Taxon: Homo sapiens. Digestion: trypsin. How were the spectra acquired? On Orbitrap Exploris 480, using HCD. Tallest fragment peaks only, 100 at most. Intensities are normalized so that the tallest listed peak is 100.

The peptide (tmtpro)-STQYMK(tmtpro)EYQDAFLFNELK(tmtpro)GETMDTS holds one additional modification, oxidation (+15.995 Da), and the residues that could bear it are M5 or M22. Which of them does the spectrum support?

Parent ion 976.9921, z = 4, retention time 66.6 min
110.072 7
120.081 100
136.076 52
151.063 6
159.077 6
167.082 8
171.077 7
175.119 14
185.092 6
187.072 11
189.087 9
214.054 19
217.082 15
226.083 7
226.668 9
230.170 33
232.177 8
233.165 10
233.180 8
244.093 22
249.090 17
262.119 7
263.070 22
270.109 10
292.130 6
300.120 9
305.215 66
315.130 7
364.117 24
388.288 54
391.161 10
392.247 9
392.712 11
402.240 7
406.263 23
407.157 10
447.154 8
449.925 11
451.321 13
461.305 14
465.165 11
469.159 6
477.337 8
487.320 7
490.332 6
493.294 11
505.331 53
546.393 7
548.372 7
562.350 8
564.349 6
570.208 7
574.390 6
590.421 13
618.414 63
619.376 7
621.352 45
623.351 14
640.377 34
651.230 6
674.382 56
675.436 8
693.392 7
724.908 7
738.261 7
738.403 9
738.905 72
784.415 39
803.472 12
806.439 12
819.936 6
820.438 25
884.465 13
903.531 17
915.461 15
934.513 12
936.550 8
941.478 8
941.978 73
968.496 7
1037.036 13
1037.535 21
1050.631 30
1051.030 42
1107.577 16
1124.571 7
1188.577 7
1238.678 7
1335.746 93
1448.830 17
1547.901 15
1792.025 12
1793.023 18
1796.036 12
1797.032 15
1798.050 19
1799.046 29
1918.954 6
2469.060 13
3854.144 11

The ion evidence from b6^2 at 674.382, b7^2 at 738.905 and b10^2 at 941.978 matches a modified M22 and not a modification on M5. The residue carrying it is M22: (tmtpro)-STQYMK(tmtpro)EYQDAFLFNELK(tmtpro)GETM(ox)DTS.

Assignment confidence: very strong, 99%
Fragment annotation: y4 469.159 | y5 +T 570.208 | y8 +K(tmtpro)GE 1188.577 | b1 +(tmtpro)-S 392.247 | b2 +T 493.294 | b3 +Q 621.352 | b4 +Y 784.415 | b5 +M 915.461 | b6^2 +K(tmtpro) 674.382 | b7^2 +E 738.905 | b8^2 +Y 820.438 | b9^2 +Q 884.465 | b10^2 +D 941.978 | b12^2 +AF 1051.030 | b13^2 +L 1107.577 | y2-H2O 189.087 | y7-H2O 738.261 | y8-CH4SO 1124.571 | b11-H2O^2 968.496 | internal QDA 315.130 | internal TM(ox)D 364.117 | internal FNE 391.161 | internal YQD 407.157 | internal TM(ox)DT 465.165 | internal K(tmtpro)GE 619.376 | internal ELK(tmtpro) 675.436 | internal MK(tmtpro)E 693.392 | imm(F) 120.081 | imm(Y) 136.076 | tag ion 305.215